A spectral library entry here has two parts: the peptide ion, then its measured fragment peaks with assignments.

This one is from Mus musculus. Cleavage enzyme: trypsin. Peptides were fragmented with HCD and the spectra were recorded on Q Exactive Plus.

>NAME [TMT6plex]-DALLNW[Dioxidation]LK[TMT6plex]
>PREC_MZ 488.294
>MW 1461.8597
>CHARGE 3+
110.071:4
118.971:5
120.044:3
120.081:4
123.080:6
125.107:6
132.076:8
136.075:6
146.060:13
148.039:3
153.090:3
173.071:3
174.054:52
202.049:16
214.143:5
228.133:4 "internal LN"
230.169:25 "cleaved tag"
241.133:3
248.180:10
269.127:4
315.176:6
331.253:3
333.118:3 "internal NW[Dioxidation]"
345.196:17 "b1"
374.178:5
375.271:5
376.274:100 "y1"
378.233:3
388.237:12 "a2"
416.233:54 "b2"
501.322:18 "a3"
529.317:70 "b3"
614.408:4 "a4"
642.400:20 "b4"
690.397:4 "y3-NH3"
707.426:7 "y3"
756.442:14 "b5"
773.470:12
821.469:4 "y4"
974.508:3 "b6"
Conf.: 0.90